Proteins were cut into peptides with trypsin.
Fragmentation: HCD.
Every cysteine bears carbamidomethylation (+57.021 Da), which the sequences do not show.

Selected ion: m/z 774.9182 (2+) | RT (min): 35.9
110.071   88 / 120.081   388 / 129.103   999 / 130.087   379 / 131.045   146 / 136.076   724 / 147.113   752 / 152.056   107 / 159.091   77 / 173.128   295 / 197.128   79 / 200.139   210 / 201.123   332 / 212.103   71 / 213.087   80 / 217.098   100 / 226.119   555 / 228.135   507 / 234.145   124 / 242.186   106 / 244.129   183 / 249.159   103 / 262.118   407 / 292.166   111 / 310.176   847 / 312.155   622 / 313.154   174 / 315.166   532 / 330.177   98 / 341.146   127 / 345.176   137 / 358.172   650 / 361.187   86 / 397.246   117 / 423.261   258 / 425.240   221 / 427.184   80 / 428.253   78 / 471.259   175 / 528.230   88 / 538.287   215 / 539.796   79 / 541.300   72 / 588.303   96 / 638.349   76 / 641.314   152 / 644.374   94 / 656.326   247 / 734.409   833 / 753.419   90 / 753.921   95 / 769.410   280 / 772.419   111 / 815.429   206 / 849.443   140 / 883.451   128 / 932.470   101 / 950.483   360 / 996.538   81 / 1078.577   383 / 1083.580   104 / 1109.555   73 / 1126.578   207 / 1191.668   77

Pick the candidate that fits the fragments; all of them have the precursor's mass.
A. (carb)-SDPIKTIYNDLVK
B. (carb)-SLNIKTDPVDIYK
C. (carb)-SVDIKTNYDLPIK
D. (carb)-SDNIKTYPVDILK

B fits best.

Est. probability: 0.99
Interpreted peaks: 147.113 (y1), 310.176 (y2), 423.261 (y3), 538.287 (y4), 734.409 (y6), 849.443 (y7), 950.483 (y8), 1078.577 (y9), 539.796 (y9++), 1191.668 (y10), 131.045 (b1), 244.129 (b2), 358.172 (b3), 471.259 (b4), 815.429 (b7), 1126.578 (b10), 129.103 (y1-H2O), 130.087 (y1-NH3), 292.166 (y2-H2O), 932.470 (y8-H2O), 226.119 (b2-H2O), 341.146 (b3-NH3), 1109.555 (b10-NH3), 330.177 (a3), 197.128 (internal-PV), 200.139 (internal-LN-CO), 213.087 (internal-DP), 228.135 (internal-LN), 242.186 (internal-IK), 312.155 (internal-DPV), 345.176 (internal-KTD), 425.240 (internal-PVDI), 427.184 (internal-DPVD), 588.303 (internal-PVDIY), 136.076 (Imm-Y)